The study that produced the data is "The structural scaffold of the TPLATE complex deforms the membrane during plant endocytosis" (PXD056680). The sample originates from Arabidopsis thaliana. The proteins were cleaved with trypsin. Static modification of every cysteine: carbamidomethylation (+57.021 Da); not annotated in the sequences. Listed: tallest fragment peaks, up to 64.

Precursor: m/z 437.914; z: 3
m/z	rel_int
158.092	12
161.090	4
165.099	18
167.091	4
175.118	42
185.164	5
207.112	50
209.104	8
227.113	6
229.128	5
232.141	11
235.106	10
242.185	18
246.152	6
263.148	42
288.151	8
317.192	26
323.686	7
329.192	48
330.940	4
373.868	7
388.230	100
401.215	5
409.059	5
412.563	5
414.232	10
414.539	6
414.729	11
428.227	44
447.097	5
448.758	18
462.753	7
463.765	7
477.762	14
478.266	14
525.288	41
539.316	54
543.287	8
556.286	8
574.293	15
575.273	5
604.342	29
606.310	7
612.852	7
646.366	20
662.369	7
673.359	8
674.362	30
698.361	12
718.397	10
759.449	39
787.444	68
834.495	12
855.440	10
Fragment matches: {"y1 +R": 175.118, "y2 +A": 246.152, "y3 +A": 317.192, "y4 +A": 388.230, "y5 +H": 525.288, "y5++": 263.148, "y8 +PVL": 834.495, "y10++ +SR": 539.316, "y11++ +F": 612.852, "b2 +SF": 235.106, "b5++ +SRP": 288.151, "b6 +V": 674.362, "b7 +L": 787.444, "b8++ +H": 462.753, "y1-NH3": 158.092, "y2-NH3": 229.128, "y11-NH3++": 604.342, "a2": 207.112, "a6": 646.366, "a7": 759.449, "int(HA)": 209.104}
Sequences that fit:
#1 SFSRPVLHAAAR | 0.99
Modified residues: none | Molecular formula: C58H94N20O15 | Theoretical neutral mass: 1310.7208 Da | Backbone bonds with an ion: 10 of 11 | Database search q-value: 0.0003 | Observed mass: 1310.720 Da | Residues the ladder does not order: S3-R4